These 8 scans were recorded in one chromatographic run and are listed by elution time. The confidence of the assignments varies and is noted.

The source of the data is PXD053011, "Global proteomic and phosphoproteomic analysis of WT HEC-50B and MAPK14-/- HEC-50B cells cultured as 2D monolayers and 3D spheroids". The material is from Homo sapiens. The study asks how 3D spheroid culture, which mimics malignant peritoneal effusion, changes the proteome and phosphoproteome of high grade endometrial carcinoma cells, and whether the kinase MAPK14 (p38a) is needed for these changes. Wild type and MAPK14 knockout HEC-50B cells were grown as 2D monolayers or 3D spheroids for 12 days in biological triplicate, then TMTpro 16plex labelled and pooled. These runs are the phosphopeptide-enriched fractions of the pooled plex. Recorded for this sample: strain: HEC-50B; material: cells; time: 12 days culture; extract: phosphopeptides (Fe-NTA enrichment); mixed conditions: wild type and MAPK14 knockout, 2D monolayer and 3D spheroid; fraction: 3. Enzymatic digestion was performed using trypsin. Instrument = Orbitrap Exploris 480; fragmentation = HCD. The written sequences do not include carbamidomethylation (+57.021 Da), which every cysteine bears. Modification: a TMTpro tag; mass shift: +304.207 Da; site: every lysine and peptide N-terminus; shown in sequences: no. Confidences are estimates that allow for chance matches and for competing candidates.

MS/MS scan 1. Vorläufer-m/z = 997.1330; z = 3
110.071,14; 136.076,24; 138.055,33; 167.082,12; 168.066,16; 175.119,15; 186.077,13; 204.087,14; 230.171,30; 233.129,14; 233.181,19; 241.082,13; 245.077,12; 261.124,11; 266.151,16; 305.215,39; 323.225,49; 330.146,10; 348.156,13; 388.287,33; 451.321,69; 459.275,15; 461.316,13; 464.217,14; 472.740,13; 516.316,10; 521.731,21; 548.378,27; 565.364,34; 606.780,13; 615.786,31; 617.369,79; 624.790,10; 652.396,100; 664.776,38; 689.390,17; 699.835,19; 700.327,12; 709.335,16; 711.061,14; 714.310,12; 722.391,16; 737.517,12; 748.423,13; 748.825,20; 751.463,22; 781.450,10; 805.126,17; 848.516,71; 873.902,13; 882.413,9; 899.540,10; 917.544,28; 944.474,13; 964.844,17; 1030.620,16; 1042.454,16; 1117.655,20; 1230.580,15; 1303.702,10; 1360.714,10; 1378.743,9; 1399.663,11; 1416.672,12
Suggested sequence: RSS(+79.97)PDDGNDVSPYSLS(+79.97)PVSNK - probable; RS(+79.97)SPDDGNDVSPYSLS(+79.97)PVSNK - unlikely
Peak annotations, assuming the first: 652.396 -> y3 | 617.369 -> b3-H3PO4 | 848.516 -> y5 | 451.321 -> y1 | 305.215 -> tag ion | 664.776 -> b9^2 | 565.364 -> y2 | 615.786 -> b9-H3PO4^2 | 917.544 -> y6-H3PO4 | 136.076 -> imm(Y) | 751.463 -> y4 | 521.731 -> b6^2 | 1117.655 -> y8-H3PO4 | 748.825 -> b11-H2O^2 | 689.390 -> y10-H3PO4^2 | 1042.454 -> b6 | 1030.620 -> y7-H3PO4 | 459.275 -> y6-H3PO4^2 | 464.217 -> b5^2 | 233.129 -> internal PY-CO | 944.474 -> b6-H3PO4 | 461.316 -> b1 | 348.156 -> internal SPY | 472.740 -> b6-H3PO4^2 | 1416.672 -> b11-H3PO4 | 714.310 -> b10^2 | 261.124 -> internal PY | 330.146 -> internal SPY-H2O | 882.413 -> b14-H3PO4^2

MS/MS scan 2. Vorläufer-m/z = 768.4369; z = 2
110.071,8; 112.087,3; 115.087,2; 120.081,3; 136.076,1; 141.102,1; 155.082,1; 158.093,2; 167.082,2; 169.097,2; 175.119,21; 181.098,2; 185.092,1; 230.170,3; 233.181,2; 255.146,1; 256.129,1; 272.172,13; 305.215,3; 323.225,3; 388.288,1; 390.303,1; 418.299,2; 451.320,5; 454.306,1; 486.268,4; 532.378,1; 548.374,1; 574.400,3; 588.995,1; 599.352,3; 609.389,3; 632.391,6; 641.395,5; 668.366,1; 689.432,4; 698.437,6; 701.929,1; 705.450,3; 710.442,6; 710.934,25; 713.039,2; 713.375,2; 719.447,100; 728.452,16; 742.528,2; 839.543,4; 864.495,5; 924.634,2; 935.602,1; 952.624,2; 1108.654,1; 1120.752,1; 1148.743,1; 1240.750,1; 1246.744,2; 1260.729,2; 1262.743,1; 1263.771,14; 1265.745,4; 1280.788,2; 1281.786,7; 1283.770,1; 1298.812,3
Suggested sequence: IRPVS(+79.97)LPVDR - confident
Peak annotations: 719.447 -> parent-H3PO4^2 | 175.119 -> y1 | 1263.771 -> b9-H3PO4 | 632.391 -> b9-H3PO4^2 | 864.495 -> y8-H3PO4 | 839.543 -> b5-H3PO4 | 486.268 -> y4 | 305.215 -> tag ion | 112.087 -> imm(R-NH3) | 574.400 -> b2 | 599.352 -> y5 | 952.624 -> b6-H3PO4 | 158.093 -> y1-NH3 | 418.299 -> b1 | 390.303 -> a1 | 1148.743 -> b8-H3PO4

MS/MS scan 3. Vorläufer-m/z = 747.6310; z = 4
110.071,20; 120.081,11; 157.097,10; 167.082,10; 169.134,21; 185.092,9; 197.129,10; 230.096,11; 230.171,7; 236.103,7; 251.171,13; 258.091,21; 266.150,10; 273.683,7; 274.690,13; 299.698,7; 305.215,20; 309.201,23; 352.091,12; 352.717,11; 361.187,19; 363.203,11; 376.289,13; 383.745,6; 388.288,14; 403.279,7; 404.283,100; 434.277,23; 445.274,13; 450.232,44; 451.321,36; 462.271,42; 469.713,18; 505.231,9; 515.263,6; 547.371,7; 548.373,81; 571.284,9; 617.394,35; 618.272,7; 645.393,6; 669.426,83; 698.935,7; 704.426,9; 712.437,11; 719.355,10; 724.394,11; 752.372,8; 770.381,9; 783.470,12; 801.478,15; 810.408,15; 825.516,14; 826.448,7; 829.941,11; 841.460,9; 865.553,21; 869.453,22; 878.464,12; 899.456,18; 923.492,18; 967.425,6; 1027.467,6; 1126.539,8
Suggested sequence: VPPAPVPCPPPS(+79.97)PGPSAVPSS(+79.97)PK - possible; VPPAPVPCPPPSPGPS(+79.97)AVPSS(+79.97)PK - unlikely
Peak annotations, assuming the first: 404.283 -> b1 | 669.426 -> b4 | 548.373 -> y2 | 450.232 -> y5^2 | 462.271 -> internal PPAPV | 451.321 -> y1 | 617.394 -> y3-H3PO4 | 309.201 -> y3-H3PO4^2 | 865.553 -> b6 | 169.134 -> internal PV-CO | 258.091 -> internal PC | 305.215 -> tag ion | 899.456 -> y5 | 801.478 -> y5-H3PO4 | 376.289 -> a1 | 274.690 -> y2^2 | 352.091 -> internal PSS(+79.97) | 230.096 -> internal PC-CO | 363.203 -> internal PPAP | 352.717 -> y4-H3PO4^2 | 167.082 -> internal PS-H2O | 157.097 -> internal PS-CO | 266.150 -> internal PPA | 197.129 -> internal PV | 704.426 -> y4-H3PO4 | 185.092 -> internal PS

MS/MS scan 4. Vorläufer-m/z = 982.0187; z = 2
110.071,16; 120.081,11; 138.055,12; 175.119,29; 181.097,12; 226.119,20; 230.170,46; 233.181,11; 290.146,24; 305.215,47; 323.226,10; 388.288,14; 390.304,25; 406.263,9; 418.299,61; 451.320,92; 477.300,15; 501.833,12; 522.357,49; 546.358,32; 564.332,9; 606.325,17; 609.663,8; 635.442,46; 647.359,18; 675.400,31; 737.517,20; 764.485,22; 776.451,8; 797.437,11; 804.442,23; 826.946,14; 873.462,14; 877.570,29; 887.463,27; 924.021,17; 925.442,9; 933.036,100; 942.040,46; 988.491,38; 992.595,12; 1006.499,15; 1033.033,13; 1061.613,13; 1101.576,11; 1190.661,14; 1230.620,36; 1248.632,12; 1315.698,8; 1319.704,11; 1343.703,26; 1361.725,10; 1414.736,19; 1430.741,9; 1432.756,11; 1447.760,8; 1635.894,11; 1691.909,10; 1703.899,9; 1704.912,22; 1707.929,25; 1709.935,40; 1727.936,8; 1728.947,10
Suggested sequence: LQEES(+79.97)DLELAK - confident
Peak annotations: 933.036 -> parent-H3PO4^2 | 451.320 -> y1 | 418.299 -> b1 | 522.357 -> y2 | 305.215 -> tag ion | 635.442 -> y3 | 988.491 -> b6-H3PO4 | 1230.620 -> b8-H3PO4 | 546.358 -> b2 | 675.400 -> b3 | 877.570 -> y5 | 1343.703 -> b9-H3PO4 | 390.304 -> a1 | 804.442 -> b4 | 764.485 -> y4 | 1414.736 -> b10-H3PO4 | 873.462 -> b5-H3PO4 | 1190.661 -> y8-H3PO4 | 1061.613 -> y7-H3PO4 | 992.595 -> y6 | 1101.576 -> b7-H3PO4 | 1319.704 -> y9-H3PO4 | 776.451 -> a4 | 1447.760 -> y10-H3PO4

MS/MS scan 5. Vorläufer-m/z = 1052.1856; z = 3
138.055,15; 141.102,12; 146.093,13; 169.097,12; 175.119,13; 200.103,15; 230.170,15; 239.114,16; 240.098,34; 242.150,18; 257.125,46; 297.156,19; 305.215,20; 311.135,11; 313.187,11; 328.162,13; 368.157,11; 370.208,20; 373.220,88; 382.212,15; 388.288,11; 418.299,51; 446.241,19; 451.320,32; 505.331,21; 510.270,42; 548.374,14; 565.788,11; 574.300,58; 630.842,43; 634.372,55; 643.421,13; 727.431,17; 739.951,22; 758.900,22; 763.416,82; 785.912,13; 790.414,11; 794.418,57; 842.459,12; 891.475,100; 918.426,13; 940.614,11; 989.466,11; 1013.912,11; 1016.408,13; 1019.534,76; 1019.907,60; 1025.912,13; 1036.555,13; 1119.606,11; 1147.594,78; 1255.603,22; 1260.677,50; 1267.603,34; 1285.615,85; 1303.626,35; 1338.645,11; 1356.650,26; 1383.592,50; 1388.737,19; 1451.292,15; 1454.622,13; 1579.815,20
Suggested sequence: ISEEQQQLQQALAPAQASSNSST(+79.97)PTR - possible; ISEEQQQLQQALAPAQASSNSS(+79.97)TPTR - unlikely; ISEEQQQLQQALAPAQASSNS(+79.97)STPTR - unlikely; ISEEQQQLQQALAPAQAS(+79.97)SNSSTPTR - unlikely
Peak annotations, assuming the first: 891.475 -> b5 | 373.220 -> y3 | 1285.615 -> y13-H3PO4 | 763.416 -> b4 | 1147.594 -> b7 | 1019.534 -> b6 | 634.372 -> b3 | 418.299 -> b1 | 1260.677 -> b8 | 1383.592 -> y13 | 257.125 -> internal QQ | 1356.650 -> y14-H3PO4 | 505.331 -> b2 | 305.215 -> tag ion | 370.208 -> internal QQL | 1388.737 -> b9 | 297.156 -> internal PAQ | 242.150 -> internal QL | 200.103 -> internal QA | 918.426 -> y9-H3PO4 | 1454.622 -> y14 | 328.162 -> internal QQA | 1016.408 -> y9 | 175.119 -> y1 | 169.097 -> internal AP | 141.102 -> internal AP-CO | 989.466 -> y10-H3PO4 | 313.187 -> internal QAL

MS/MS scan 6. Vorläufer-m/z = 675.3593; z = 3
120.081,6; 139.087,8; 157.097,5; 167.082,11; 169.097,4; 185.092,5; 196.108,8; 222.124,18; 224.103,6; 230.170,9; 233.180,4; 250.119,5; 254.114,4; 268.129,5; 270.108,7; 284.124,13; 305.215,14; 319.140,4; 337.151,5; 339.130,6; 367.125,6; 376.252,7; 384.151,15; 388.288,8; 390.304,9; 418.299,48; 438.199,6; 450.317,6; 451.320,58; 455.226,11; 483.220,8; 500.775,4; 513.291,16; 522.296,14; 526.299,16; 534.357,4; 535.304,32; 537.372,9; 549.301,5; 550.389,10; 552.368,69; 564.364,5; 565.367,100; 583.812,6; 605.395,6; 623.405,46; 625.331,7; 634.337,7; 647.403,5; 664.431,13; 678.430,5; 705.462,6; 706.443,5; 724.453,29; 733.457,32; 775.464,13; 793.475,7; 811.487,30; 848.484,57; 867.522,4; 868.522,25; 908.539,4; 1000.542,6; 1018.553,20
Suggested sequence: LFPADTS(+79.97)PSTATK - probable; LFPADT(+79.97)SPSTATK - unlikely
Peak annotations, assuming the first: 565.367 -> b2 | 552.368 -> y2 | 451.320 -> y1 | 848.484 -> b5 | 418.299 -> b1 | 623.405 -> y3 | 733.457 -> b4 | 811.487 -> y5 | 724.453 -> y4 | 1018.553 -> b7-H3PO4 | 305.215 -> tag ion | 284.124 -> internal PAD | 167.082 -> internal PS-H2O | 390.304 -> a1 | 537.372 -> a2 | 793.475 -> y5-H2O | 705.462 -> a4 | 120.081 -> imm(F) | 605.395 -> y3-H2O | 706.443 -> y4-H2O | 157.097 -> internal PS-CO | 185.092 -> internal PS | 908.539 -> y6 | 534.357 -> y2-H2O | 169.097 -> internal PA

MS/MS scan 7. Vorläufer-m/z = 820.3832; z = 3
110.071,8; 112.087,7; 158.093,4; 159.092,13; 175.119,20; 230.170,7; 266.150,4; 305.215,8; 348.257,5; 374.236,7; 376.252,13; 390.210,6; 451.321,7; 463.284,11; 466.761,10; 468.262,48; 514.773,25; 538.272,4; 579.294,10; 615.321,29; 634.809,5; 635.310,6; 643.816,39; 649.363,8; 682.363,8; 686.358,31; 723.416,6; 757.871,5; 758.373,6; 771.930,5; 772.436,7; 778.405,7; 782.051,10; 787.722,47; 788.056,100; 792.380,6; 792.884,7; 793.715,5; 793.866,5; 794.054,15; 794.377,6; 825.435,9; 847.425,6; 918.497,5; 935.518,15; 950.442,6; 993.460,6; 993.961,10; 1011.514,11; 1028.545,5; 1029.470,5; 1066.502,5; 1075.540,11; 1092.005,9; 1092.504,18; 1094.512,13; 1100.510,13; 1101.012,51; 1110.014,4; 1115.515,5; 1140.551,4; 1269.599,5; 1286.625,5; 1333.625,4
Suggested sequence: ASWES(+79.97)LDEEWRAPQAGSR - confident
Peak annotations: 788.056 -> parent-H3PO4^3+i | 787.722 -> parent-H3PO4^3 | 643.816 -> y11^2 | 686.358 -> y7 | 615.321 -> y6 | 514.773 -> y9^2 | 175.119 -> y1 | 159.092 -> imm(W) | 376.252 -> b1 | 463.284 -> b2 | 1011.514 -> y9-NH3 | 1075.540 -> b7-H3PO4 | 993.961 -> y17-H3PO4^2+i | 579.294 -> y10^2 | 825.435 -> y8-NH3 | 649.363 -> b3 | 305.215 -> tag ion | 778.405 -> b4 | 112.087 -> imm(R-NH3) | 792.884 -> y14-H3PO4^2+i | 390.210 -> y4 | 792.380 -> y14-H3PO4^2 | 847.425 -> b5-H3PO4 | 993.460 -> y17-H3PO4^2 | 635.310 -> y11-H2O^2+i | 758.373 -> y13^2+i | 1028.545 -> y9 | 634.809 -> y11-H2O^2 | 757.871 -> y13^2 | 348.257 -> a1 | 1286.625 -> y11 | 1269.599 -> y11-NH3 | 1333.625 -> b9-H3PO4 | 1140.551 -> y10-NH3 | 158.093 -> y1-NH3

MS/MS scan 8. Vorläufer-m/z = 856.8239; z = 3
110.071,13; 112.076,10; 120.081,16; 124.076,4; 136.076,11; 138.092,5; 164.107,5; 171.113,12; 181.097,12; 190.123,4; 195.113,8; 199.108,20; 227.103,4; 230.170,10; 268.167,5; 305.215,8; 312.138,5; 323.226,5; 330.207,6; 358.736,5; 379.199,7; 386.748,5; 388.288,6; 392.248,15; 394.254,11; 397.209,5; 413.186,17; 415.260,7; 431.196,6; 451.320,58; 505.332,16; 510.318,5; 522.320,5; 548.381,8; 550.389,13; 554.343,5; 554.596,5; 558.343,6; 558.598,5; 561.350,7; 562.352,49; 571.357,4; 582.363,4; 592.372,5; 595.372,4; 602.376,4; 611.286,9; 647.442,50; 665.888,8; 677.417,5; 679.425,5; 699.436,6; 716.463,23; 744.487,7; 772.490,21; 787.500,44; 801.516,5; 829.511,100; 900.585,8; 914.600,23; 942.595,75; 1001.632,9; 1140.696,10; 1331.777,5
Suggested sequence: SLGPLGIPTPTMTLAS(+79.97)PVK - probable
Peak annotations: 829.511 -> b6 | 942.595 -> b7 | 451.320 -> y1 | 647.442 -> y3 | 562.352 -> b3 | 787.500 -> y5-H3PO4 | 716.463 -> y4-H3PO4 | 914.600 -> a7 | 772.490 -> b5 | 199.108 -> internal PT | 505.332 -> b2 | 392.248 -> b1 | 550.389 -> y2 | 171.113 -> internal LG | 181.097 -> internal PT-H2O | 394.254 -> y5-H3PO4^2 | 1140.696 -> b9 | 1001.632 -> y7-H3PO4 | 900.585 -> y6-H3PO4 | 305.215 -> tag ion | 665.888 -> y10-H3PO4^2 | 431.196 -> internal TPTM | 358.736 -> y4-H3PO4^2 | 397.209 -> internal PTPT | 801.516 -> a6 | 268.167 -> internal LGP